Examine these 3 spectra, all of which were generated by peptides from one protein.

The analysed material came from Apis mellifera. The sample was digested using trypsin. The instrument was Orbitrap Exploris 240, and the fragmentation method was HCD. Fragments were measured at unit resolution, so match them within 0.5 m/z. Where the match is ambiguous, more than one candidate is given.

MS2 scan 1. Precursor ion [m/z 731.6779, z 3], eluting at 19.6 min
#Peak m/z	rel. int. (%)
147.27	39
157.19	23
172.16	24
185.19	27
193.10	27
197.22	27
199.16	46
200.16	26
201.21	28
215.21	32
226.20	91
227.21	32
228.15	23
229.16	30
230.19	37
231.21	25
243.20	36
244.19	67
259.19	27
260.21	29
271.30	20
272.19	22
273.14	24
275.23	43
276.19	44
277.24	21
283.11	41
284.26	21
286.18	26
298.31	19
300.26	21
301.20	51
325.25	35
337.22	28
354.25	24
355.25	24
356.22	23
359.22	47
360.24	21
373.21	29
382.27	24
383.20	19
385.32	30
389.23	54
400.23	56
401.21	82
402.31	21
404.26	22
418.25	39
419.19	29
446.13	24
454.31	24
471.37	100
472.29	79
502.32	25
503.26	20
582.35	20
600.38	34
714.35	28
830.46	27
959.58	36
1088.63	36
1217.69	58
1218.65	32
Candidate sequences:
1. ENGYIENGVEEETEEPVKK: 0.99
Peak assignments:
ion	m/z
y4	471.37
b2-H2O	226.20
b2	244.19
y10	1217.69
b3	301.20
y2	275.23
y1	147.27
y9	1088.63
y8	959.58
y5	600.38
y10 iso1	1218.65
y7	830.46
a3	273.14
y4-NH3	454.31
y5-H2O	582.35

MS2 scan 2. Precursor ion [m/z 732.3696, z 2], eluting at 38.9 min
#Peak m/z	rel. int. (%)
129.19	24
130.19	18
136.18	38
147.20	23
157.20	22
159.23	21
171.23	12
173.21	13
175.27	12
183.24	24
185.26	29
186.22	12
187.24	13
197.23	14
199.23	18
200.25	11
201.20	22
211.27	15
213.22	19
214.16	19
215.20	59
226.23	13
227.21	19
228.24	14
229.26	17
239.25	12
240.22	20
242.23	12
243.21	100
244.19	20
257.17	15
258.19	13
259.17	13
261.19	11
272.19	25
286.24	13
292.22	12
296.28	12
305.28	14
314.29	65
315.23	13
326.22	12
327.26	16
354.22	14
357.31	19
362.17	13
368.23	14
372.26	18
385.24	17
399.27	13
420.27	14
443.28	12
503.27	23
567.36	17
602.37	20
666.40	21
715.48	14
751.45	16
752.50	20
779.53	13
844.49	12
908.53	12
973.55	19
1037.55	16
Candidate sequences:
1. LEALEEIVM[+15.9949]DSAK: 0.99
Peak assignments:
ion	m/z
b2	243.21
b3	314.29
a2	215.20
y1-H2O	129.19
y1	147.20
y2-NH3	201.20
y6	666.40
y5	567.36
y9	1037.55
y4	420.27
y3	305.28
y7	779.53
a3	286.24
a4	399.27
y8	908.53
b3-H2O	296.28

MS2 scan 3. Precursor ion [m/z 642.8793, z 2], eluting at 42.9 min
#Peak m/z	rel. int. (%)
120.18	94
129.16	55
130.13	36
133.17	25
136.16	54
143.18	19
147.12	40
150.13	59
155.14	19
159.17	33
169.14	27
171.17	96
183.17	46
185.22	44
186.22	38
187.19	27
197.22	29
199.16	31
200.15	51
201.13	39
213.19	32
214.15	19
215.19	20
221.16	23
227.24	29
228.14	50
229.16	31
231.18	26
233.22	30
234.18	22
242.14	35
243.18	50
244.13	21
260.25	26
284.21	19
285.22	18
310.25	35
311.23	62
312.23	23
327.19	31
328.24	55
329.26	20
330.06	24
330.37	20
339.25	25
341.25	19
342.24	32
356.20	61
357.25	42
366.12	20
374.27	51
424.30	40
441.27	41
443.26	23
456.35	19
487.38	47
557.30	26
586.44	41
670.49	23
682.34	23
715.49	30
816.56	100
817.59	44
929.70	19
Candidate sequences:
1. LGANITEVLNIK: 0.99
Peak assignments:
ion	m/z
y7	816.56
b2	171.17
b4	356.20
y1-H2O	129.16
y3	374.27
y4	487.38
y7 iso1	817.59
y5	586.44
y1	147.12
b3	242.14
y6	715.49
y2	260.25
b4-NH3	339.25
b7-NH3	682.34
a2	143.18
y8	929.70

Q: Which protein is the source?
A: Nucleolar protein 56 (LOC100578005, A0A7M7GFA0).

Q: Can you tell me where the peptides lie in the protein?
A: LGANITEVLNIK (102-113), LEALEEIVMDSAK (230-242), ENGYIENGVEEETEEPVKK (462-480).

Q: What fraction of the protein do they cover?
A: 44 of 494 residues covered (9%).